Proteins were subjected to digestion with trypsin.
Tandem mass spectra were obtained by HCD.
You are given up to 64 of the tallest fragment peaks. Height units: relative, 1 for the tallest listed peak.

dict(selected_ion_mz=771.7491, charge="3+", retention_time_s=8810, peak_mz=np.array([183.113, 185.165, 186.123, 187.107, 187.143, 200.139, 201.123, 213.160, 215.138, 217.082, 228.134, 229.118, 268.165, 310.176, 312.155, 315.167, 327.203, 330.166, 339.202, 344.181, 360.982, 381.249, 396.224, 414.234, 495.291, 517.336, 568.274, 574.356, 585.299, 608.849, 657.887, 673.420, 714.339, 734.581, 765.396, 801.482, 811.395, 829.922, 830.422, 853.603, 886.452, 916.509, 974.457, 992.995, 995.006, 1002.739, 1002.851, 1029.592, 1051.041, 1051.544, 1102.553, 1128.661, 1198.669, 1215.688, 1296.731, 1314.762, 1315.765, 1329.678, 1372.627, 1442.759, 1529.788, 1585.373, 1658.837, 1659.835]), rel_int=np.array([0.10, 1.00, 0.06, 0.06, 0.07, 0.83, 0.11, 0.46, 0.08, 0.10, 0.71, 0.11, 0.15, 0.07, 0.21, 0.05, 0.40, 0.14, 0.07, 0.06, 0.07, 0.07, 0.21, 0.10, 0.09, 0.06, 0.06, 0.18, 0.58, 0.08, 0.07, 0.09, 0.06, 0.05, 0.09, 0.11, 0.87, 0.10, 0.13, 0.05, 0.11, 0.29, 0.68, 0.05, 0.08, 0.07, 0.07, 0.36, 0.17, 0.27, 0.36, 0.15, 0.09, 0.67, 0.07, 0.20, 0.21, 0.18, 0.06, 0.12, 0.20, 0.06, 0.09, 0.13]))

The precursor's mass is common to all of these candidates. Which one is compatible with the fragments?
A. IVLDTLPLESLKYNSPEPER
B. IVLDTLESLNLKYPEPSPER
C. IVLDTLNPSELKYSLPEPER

Result: B, IVLDTLESLNLKYPEPSPER. Matched fragment ions of the b and y series: 6 for A, 13 for B and 5 for C.

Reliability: 0.99
Fragment matches:
185.165 → a2
811.395 → y7
200.139 → internal LN-CO
228.134 → internal LN
974.457 → y8
585.299 → y5
213.160 → b2
1102.553 → y9
1051.544 → y18++ M+1
312.155 → internal LDT-H2O
1529.788 → y13
1329.678 → y11
1051.041 → y18++
330.166 → internal LDT
830.422 → y14++ M+1
1659.835 → y14 M+1
1442.759 → y12
201.123 → internal SL
229.118 → internal LD
183.113 → internal SL-H2O
829.922 → y14++
217.082 → internal DT
765.396 → y13++
1658.837 → y14
215.138 → internal TL
187.143 → internal TL-CO
714.339 → y6
568.274 → y5-NH3
344.181 → internal TLE
315.167 → internal SLN